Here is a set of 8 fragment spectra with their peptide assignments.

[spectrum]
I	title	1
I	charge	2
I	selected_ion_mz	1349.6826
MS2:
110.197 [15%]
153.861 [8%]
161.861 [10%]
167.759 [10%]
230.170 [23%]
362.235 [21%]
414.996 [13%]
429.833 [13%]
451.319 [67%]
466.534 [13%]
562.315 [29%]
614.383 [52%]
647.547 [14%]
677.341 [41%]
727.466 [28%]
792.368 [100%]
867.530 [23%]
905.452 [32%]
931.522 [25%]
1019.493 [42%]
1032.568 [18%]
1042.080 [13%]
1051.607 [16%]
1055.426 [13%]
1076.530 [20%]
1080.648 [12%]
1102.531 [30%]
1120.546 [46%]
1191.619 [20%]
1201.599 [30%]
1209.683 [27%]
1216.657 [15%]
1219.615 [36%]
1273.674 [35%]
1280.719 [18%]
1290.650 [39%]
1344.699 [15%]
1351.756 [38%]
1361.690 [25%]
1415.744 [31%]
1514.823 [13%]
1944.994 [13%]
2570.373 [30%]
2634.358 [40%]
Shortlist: {"(+304.21)-GAEDDLNTVAAGTM(+15.99)TGM(+15.99)LYK(+304.21)": "99%"}
Calculated mass: 2697.3487 Da | Precursor error: +0.7 ppm | Intensity explained: 68% | From protein: Mitochondrial import inner membrane translocase subunit Tim23 (Timm23, Q9WTQ8)
Peak annotations: 451.319 y1; 614.383 y2; 727.466 y3; 931.522 y5; 1032.568 y6; 362.235 b1; 562.315 b3; 677.341 b4; 792.368 b5; 905.452 b6; 1019.493 b7; 1120.546 b8; 1219.615 b9; 1290.650 b10; 1361.690 b11; 867.530 y5-CH4SO; 1216.657 y8-CH4SO; 1273.674 y9-CH4SO; 1415.744 y11-CH4SO; 1514.823 y12-CH4SO; 1102.531 b8-H2O; 1201.599 b9-H2O; 1191.619 a9

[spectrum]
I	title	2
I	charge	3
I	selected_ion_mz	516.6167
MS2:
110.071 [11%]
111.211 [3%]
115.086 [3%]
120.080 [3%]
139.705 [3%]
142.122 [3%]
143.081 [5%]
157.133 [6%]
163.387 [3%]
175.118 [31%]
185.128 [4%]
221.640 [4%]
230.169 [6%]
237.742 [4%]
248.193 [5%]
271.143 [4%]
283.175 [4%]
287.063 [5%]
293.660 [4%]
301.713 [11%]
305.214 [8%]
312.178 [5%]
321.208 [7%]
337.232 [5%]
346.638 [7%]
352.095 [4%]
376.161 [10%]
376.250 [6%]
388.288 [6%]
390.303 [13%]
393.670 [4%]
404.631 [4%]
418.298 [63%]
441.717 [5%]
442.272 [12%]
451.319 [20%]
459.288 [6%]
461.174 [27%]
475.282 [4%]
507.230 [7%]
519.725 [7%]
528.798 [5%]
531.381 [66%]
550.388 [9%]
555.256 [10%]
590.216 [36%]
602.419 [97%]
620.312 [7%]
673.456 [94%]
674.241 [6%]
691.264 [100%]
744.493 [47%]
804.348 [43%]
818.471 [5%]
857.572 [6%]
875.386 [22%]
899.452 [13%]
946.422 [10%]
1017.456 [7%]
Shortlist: {"[+304.2071]-ILAAALTEC[+45.9877]HR": "90%"}
From protein: Ran GTPase-activating protein 1 (Rangap1, P46061)
Peak annotations: 175.118 y1; 312.178 y2; 461.174 y3; 590.216 y4; 691.264 y5; 804.348 y6; 875.386 y7; 946.422 y8; 1017.456 y9; 418.298 b1; 531.381 b2; 602.419 b3; 673.456 b4; 744.493 b5; 857.572 b6; 674.241 y5-NH3; 393.670 y6-H2O 2+; 390.303 a1; 115.086 internal AA-CO; 143.081 internal AA; 157.133 internal LA-CO; 185.128 internal LA; 287.063 internal C[+45.9877]H; 110.071 immonium H; 305.214 intact tag

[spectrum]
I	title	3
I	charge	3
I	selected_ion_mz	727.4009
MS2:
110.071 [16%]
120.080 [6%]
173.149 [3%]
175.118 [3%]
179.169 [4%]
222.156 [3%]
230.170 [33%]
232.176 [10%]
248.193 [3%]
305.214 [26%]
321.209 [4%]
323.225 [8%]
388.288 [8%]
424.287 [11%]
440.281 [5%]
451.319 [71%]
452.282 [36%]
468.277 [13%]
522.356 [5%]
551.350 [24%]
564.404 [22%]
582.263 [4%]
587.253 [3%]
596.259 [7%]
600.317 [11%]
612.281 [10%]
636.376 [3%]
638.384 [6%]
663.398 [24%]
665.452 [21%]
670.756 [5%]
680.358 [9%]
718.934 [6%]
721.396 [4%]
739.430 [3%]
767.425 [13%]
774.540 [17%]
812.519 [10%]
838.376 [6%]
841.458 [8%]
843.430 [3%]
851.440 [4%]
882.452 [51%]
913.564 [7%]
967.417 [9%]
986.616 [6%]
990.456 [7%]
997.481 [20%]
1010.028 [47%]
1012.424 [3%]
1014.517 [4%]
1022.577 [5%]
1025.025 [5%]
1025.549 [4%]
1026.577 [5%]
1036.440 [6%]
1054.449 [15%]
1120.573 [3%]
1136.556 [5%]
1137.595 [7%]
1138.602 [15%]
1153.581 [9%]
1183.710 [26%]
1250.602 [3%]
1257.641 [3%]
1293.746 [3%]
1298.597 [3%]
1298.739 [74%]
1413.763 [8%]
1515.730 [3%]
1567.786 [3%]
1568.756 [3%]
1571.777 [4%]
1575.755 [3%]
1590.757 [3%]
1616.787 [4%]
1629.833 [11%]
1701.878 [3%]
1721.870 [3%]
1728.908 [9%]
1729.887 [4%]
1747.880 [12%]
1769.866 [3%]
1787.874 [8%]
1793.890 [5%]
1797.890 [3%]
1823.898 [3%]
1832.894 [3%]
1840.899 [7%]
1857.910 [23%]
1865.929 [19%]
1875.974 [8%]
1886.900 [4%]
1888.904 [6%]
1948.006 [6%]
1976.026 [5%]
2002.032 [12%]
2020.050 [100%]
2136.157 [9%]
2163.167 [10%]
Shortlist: {"(+304.21)-FVSEDDRNTFTLK(+304.21)": "99%"}
Calculated mass: 2179.1770 Da | Precursor error: +1.8 ppm | Intensity explained: 42% | From protein: Heat shock 70 kDa protein 4 (Hspa4, Q61316)
Peak annotations: 451.319 y1; 564.404 y2; 665.452 y3; 812.519 y4; 913.564 y5; 1183.710 y7; 1298.739 y8; 1413.763 y9; 1629.833 y11; 1728.908 y12; 452.282 b1; 551.350 b2; 638.384 b3; 767.425 b4; 882.452 b5; 997.481 b6; 1153.581 b7; 1515.730 b10; 1616.787 b11; 1136.556 b7-NH3; 1250.602 b8-NH3; 424.287 a1; 739.430 a4; 721.396 precursor-H2O 3+; 120.080 immonium F; 305.214 intact tag

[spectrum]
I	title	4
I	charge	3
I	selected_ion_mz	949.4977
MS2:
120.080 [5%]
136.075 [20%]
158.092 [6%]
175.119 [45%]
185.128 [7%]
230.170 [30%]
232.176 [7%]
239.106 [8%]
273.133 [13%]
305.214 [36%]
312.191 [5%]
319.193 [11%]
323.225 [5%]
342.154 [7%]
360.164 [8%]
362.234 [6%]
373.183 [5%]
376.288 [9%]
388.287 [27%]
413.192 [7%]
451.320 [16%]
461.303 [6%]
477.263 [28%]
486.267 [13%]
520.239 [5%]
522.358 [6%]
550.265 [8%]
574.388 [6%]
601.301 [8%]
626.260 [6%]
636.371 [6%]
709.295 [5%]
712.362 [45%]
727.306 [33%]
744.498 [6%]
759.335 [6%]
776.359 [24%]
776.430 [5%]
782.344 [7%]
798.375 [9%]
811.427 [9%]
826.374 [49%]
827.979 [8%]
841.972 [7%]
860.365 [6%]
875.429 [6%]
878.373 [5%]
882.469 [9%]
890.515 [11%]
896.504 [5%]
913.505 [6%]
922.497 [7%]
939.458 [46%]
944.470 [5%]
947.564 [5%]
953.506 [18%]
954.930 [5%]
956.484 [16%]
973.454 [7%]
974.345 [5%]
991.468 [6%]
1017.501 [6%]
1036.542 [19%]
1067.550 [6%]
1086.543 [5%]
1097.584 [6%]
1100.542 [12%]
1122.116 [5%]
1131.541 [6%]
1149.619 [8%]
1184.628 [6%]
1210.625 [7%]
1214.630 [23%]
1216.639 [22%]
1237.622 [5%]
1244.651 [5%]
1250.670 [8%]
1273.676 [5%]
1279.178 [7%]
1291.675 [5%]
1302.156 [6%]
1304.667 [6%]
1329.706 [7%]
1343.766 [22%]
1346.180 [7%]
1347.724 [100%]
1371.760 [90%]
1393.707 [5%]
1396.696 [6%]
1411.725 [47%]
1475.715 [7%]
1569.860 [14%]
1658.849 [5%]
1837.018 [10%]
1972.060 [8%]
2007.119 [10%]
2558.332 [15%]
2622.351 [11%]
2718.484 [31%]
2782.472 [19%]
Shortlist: {"[+304.2071]-GDC[+45.9877]TVLK[+304.2071]PTLM[+15.9949]AAVPEIM[+15.9949]DR": "90%"}
From protein: Long-chain-fatty-acid--CoA ligase 4 (Acsl4, Q9QUJ7)
Peak annotations: 175.119 y1; 550.265 y4; 776.359 y6; 875.429 y7; 1017.501 y9; 1475.715 y13; 362.234 b1; 477.263 b2; 626.260 b3; 727.306 b4; 826.374 b5; 939.458 b6; 1371.760 b7; 1569.860 b9; 841.972 b10 2+; 1972.060 b13; 1279.178 b18 2+; 158.092 y1-NH3; 373.183 y3-CH4SO; 486.267 y4-CH4SO; 712.362 y6-CH4SO; 759.335 y6-NH3; 811.427 y7-CH4SO; 882.469 y8-CH4SO; 953.506 y9-CH4SO; 1100.542 y10-CH4SO; 1411.725 y13-CH4SO; 709.295 b4-H2O; 776.430 b9-H2O 2+; 1837.018 b12-CH4SO; 2007.119 b14-CH4SO; 798.375 a5; 1343.766 a7; 312.191 internal PTL; 601.301 internal PTLM[+15.9949]AA; 744.498 internal LK[+304.2071]PT; 305.214 intact tag

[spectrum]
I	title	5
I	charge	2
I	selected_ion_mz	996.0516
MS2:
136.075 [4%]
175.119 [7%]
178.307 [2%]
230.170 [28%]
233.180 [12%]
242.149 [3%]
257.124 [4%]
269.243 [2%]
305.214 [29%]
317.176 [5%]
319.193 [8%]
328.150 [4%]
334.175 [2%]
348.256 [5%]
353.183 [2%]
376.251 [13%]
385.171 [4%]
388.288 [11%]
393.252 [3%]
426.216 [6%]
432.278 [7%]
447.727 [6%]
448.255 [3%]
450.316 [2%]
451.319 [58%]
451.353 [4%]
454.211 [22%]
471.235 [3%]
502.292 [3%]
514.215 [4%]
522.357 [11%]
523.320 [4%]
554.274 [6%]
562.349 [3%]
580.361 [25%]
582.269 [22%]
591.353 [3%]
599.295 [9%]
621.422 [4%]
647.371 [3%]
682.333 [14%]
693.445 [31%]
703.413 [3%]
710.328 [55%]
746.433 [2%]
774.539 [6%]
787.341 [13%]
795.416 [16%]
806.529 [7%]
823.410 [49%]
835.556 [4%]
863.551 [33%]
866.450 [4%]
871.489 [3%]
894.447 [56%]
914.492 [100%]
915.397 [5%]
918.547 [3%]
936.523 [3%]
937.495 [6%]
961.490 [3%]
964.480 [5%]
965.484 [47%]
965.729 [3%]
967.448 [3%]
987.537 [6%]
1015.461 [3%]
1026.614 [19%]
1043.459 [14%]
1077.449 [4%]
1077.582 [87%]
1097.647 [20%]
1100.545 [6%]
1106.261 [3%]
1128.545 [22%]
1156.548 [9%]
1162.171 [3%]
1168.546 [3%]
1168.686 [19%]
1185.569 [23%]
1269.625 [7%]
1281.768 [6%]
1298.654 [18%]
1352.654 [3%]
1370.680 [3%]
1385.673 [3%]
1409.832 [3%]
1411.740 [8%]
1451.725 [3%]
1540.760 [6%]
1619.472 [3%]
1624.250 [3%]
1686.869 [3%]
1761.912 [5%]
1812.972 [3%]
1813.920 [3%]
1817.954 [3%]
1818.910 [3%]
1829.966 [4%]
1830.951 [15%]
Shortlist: {"[+304.2071]-C[+45.9877]QQLAAYGILEK[+304.2071]": "90%"}
From protein: COP9 signalosome complex subunit 4 (Cops4, O88544)
Peak annotations: 451.319 y1; 580.361 y2; 693.445 y3; 806.529 y4; 863.551 y5; 1026.614 y6; 1097.647 y7; 1168.686 y8; 1281.768 y9; 1409.832 y10; 454.211 b1; 582.269 b2; 710.328 b3; 823.410 b4; 894.447 b5; 965.484 b6; 1128.545 b7; 1185.569 b8; 1298.654 b9; 1411.740 b10; 562.349 y2-H2O; 1168.546 b8-NH3; 426.216 a1; 554.274 a2; 682.333 a3; 795.416 a4; 866.450 a5; 937.495 a6; 987.537 precursor-NH3 2+; 242.149 internal QL; 257.124 internal QQ; 334.175 internal YGI; 136.075 immonium Y; 305.214 intact tag

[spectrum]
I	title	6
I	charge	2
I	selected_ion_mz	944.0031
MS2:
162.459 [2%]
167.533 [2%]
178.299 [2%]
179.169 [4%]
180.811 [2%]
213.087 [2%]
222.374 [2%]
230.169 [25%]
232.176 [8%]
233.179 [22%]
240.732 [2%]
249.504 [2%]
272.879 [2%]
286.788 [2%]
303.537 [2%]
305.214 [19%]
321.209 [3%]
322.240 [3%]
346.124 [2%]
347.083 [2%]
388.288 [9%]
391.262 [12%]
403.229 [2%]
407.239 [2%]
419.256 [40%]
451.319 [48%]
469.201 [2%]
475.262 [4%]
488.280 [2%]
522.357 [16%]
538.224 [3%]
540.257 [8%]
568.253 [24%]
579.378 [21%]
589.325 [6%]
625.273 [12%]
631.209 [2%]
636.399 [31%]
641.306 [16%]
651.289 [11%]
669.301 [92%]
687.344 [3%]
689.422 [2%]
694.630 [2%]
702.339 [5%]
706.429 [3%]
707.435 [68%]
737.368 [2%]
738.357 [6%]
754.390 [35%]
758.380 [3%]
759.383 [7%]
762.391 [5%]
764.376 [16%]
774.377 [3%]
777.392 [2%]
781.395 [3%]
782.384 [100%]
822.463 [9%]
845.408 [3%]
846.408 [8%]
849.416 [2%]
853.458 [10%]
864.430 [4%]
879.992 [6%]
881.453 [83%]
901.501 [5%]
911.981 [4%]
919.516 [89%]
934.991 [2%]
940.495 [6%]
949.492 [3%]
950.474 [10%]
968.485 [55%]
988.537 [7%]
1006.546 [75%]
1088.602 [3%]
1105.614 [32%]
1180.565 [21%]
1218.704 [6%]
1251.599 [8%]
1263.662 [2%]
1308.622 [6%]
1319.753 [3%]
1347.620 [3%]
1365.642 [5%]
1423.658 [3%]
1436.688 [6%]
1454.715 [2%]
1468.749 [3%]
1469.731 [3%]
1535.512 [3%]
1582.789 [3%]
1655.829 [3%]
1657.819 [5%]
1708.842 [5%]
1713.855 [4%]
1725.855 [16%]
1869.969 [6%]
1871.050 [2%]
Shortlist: {"[+304.2071]-NC[+45.9877]TIVSPDAGGAK[+304.2071]": "90%"}
Peak annotations: 451.319 y1; 522.357 y2; 579.378 y3; 636.399 y4; 707.435 y5; 822.463 y6; 919.516 y7; 1006.546 y8; 1105.614 y9; 1218.704 y10; 1319.753 y11; 1468.749 y12; 419.256 b1; 568.253 b2; 669.301 b3; 782.384 b4; 881.453 b5; 968.485 b6; 1180.565 b8; 1251.599 b9; 1308.622 b10; 1365.642 b11; 1436.688 b12; 901.501 y7-H2O; 988.537 y8-H2O; 651.289 b3-H2O; 764.376 b4-H2O; 864.430 b5-NH3; 950.474 b6-H2O; 391.262 a1; 540.257 a2; 641.306 a3; 754.390 a4; 853.458 a5; 940.495 a6; 934.991 precursor-H2O 2+; 213.087 internal PD; 469.201 internal PDAGGA; 305.214 intact tag

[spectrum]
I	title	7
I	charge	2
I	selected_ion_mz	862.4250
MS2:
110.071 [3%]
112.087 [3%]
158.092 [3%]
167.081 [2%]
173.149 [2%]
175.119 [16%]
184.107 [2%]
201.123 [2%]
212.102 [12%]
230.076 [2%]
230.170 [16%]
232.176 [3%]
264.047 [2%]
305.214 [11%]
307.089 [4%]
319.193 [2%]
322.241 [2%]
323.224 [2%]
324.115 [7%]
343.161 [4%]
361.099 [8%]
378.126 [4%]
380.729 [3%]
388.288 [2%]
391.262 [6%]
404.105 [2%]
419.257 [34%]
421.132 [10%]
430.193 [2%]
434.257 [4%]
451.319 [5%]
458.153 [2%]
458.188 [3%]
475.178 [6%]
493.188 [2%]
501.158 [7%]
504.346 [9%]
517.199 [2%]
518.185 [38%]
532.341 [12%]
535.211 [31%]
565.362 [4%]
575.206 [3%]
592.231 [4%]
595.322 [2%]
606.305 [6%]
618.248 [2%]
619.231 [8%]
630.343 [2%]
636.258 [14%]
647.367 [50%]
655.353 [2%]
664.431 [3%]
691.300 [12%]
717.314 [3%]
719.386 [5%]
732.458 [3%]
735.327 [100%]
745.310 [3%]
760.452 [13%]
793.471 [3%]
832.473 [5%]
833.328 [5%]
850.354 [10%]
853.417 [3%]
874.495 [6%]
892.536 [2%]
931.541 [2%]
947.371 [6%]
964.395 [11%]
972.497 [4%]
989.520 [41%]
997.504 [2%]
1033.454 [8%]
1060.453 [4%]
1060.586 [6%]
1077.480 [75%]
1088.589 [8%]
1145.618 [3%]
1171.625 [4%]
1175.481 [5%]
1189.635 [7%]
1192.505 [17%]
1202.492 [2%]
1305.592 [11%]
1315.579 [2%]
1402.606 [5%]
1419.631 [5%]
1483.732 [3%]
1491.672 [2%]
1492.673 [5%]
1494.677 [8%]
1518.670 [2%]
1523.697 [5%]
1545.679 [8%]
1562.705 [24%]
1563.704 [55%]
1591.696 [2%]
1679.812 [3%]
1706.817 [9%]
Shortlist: {"[+304.2071]-NIDINDVTPNC[+45.9877]R": "90%"}
From protein: 26S proteasome regulatory subunit 8 (Psmc5, P62196)
Peak annotations: 175.119 y1; 324.115 y2; 535.211 y4; 636.258 y5; 735.327 y6; 850.354 y7; 964.395 y8; 1077.480 y9; 1192.505 y10; 1305.592 y11; 419.257 b1; 532.341 b2; 647.367 b3; 760.452 b4; 874.495 b5; 989.520 b6; 1088.589 b7; 1189.635 b8; 158.092 y1-NH3; 307.089 y2-NH3; 421.132 y3-NH3; 517.199 y4-H2O; 518.185 y4-NH3; 618.248 y5-H2O; 619.231 y5-NH3; 717.314 y6-H2O; 833.328 y7-NH3; 947.371 y8-NH3; 1060.453 y9-NH3; 1175.481 y10-NH3; 630.343 b3-NH3; 972.497 b6-NH3; 1171.625 b8-H2O; 391.262 a1; 504.346 a2; 732.458 a4; 853.417 precursor-H2O 2+; 184.107 internal PN-CO; 201.123 internal VT; 212.102 internal PN; 230.076 internal ND; 264.047 internal NC[+45.9877]; 343.161 internal DIN; 361.099 internal PNC[+45.9877]; 430.193 internal NDVT; 458.188 internal DIND; 112.087 immonium R-NH3; 305.214 intact tag

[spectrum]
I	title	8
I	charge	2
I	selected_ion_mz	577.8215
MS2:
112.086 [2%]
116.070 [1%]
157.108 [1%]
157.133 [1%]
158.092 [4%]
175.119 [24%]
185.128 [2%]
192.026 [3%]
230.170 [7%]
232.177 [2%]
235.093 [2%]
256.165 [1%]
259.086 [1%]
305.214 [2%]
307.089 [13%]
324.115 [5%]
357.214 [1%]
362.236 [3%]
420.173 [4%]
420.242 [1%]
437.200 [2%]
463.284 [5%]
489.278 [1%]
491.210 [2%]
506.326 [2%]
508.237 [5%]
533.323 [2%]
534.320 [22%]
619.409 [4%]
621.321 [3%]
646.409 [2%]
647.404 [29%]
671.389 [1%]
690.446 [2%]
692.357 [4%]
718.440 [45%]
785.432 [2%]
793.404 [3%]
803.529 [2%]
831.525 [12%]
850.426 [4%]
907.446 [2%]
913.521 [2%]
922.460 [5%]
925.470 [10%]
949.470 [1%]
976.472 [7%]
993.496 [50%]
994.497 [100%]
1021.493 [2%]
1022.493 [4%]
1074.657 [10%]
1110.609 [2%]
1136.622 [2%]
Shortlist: {"[+304.2071]-GTAIAIC[+45.9877]R": "90%"}
From protein: Sarcoplasmic/endoplasmic reticulum calcium ATPase 1 (Atp2a1, Q8R429)
Peak annotations: 175.119 y1; 324.115 y2; 437.200 y3; 508.237 y4; 621.321 y5; 692.357 y6; 793.404 y7; 362.236 b1; 463.284 b2; 534.320 b3; 647.404 b4; 718.440 b5; 831.525 b6; 157.108 y1-H2O; 158.092 y1-NH3; 307.089 y2-NH3; 420.173 y3-NH3; 491.210 y4-NH3; 506.326 a3; 619.409 a4; 690.446 a5; 803.529 a6; 157.133 internal AI-CO; 185.128 internal AI; 256.165 internal AIA; 357.214 internal TAIA; 112.086 immonium R-NH3; 305.214 intact tag

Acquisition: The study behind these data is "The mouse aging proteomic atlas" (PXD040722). Sample organism: Mus musculus. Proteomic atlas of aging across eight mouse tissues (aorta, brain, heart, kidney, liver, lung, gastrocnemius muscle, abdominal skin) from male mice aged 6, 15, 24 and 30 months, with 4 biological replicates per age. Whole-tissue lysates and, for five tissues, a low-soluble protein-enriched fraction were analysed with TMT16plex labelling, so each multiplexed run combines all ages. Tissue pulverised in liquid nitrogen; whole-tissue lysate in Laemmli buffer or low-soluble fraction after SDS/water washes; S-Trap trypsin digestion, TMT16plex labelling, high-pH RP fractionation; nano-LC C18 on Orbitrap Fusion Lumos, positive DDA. The sample was digested using trypsin. Run on Orbitrap Fusion Lumos.